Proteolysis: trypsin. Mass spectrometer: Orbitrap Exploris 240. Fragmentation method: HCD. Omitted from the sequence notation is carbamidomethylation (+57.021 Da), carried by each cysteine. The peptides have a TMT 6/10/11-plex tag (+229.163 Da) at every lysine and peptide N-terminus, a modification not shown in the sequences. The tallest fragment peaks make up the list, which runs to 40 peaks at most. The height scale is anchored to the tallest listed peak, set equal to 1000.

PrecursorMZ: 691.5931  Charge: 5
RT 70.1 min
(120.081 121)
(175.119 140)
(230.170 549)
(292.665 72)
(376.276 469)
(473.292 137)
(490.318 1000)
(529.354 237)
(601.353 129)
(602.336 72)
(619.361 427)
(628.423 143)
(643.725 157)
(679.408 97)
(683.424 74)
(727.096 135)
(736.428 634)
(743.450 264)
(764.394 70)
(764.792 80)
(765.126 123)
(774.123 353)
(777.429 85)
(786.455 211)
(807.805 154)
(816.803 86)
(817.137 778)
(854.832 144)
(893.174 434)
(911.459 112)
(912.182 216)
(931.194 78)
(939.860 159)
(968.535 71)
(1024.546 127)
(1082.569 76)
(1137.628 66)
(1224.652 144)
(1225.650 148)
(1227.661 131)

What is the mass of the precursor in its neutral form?
The neutral mass is 3452.929 Da, from (m/z − 1.00728) × 5.

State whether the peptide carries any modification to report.
No, there is none to report.

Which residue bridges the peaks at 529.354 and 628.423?
The spacing comes out at 99.069. That corresponds to valine (V), residue mass 99.068.

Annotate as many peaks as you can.
490.318 = y2+, 817.137 = b15+++, 736.428 = b13+++, 230.170 = intact tag, 376.276 = y1+, 893.174 = b17+++, 619.361 = y3+, 774.123 = b14+++, 743.450 = b5+, 529.354 = b3+, 912.182 = b18+++, 786.455 = b10++, 643.725 = b11+++, 854.832 = b16+++, 628.423 = b4+, 473.292 = y2-NH3+, 601.353 = y3-H2O+, 120.081 = imm. F, 679.408 = b8++, 777.429 = y5+, 602.336 = y3-NH3+

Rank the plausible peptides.
LSVVDQEKVDKFMIELDGTENK
Match confidence: secure, 99%
Other possibilities: nothing close
Another precursor seems to contribute: ANWYFLLAR (2+, m/z 691.89): 175.119 = y1+, 764.394 = b4+, 911.459 = b5+, 968.535 = y7+, 1024.546 = b6+, 1137.628 = b7+